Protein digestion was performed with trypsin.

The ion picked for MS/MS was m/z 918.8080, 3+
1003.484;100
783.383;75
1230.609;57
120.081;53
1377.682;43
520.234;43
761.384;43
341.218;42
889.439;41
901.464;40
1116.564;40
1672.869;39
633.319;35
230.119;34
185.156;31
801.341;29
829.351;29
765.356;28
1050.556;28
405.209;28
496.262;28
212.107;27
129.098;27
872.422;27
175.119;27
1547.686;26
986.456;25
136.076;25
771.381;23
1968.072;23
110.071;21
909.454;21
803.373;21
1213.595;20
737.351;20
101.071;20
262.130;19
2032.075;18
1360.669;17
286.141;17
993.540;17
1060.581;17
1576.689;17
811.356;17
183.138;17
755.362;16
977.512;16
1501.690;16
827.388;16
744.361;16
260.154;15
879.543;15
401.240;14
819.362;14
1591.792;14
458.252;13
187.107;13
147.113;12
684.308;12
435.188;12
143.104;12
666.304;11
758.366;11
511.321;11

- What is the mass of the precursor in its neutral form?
  2753.402 Da, the result of (m/z minus 1.00728) times 3.

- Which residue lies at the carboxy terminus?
  Arginine, written R.

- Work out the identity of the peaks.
  * 175.119 = y(1)
* 405.209 = y(3)
* 520.234 = y(4)
* 633.319 = y(5)
* 761.384 = y(6)
* 889.439 = y(7)
* 1003.484 = y(8)
* 1116.564 = y(9)
* 1230.609 = y(10)
* 1377.682 = y(11)
* 1591.792 = y(13)
* 341.218 = b(3)
* 993.540 = b(9)
* 1050.556 = b(10)
* 744.361 = y(6)-NH3
* 872.422 = y(7)-NH3
* 986.456 = y(8)-NH3
* 1213.595 = y(10)-NH3
* 1360.669 = y(11)-NH3
* 977.512 = y(17)-H2O^2
* 286.141 = int GID
* 101.071 = immonium Q
* 120.081 = immonium F

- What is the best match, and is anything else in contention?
  IVQVNDNPIGIDVFNLNQQIDTER (confident)

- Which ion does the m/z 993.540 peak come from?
  m/z 993.540 is labelled b(9), which refers to the first 9 residues (IVQVNDNPI), charge 1+.